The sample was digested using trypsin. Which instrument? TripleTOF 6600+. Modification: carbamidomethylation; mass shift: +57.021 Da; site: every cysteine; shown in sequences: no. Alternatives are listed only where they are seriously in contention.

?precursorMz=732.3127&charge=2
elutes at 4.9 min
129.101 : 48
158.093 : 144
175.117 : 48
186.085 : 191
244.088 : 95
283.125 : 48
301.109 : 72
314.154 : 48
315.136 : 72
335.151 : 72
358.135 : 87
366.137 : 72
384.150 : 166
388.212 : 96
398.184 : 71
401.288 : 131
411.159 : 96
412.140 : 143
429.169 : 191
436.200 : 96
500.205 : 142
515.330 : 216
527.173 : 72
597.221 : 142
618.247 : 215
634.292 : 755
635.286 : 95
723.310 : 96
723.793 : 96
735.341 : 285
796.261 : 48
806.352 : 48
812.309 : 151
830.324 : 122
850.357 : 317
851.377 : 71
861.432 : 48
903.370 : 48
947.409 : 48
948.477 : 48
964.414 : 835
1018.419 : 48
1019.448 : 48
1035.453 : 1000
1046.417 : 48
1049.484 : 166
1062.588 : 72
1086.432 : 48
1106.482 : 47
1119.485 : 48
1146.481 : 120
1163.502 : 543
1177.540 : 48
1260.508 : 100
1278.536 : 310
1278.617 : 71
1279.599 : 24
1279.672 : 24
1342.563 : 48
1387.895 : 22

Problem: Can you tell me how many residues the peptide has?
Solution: The peptide is 14 residues long.

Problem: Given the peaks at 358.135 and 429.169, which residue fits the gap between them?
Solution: The gap equals 71.034 and corresponds to alanine (A), which has a residue mass of 71.037.

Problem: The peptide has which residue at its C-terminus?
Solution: Residue: arginine (R).

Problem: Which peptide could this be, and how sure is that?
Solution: NADGAANDTPTTCR
Match probability: 0.99

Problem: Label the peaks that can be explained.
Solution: [(175.12, "y1+"), (335.15, "y2+"), (436.20, "y3+"), (634.29, "y5+"), (735.34, "y6+"), (850.36, "y7+"), (964.41, "y8+"), (1035.45, "y9+"), (1106.48, "y10+"), (1163.50, "y11+"), (1278.54, "y12+"), (186.09, "b2+"), (301.11, "b3+"), (358.14, "b4+"), (429.17, "b5+"), (500.21, "b6+"), (830.32, "b9+"), (1018.42, "y9-NH3+"), (1146.48, "y11-NH3+"), (1260.51, "y12-H2O+"), (411.16, "b5-H2O+"), (412.14, "b5-NH3+"), (597.22, "b7-NH3+"), (812.31, "b9-H2O+"), (158.09, "a2+"), (723.31, "parent-H2O++"), (723.79, "parent-NH3++")]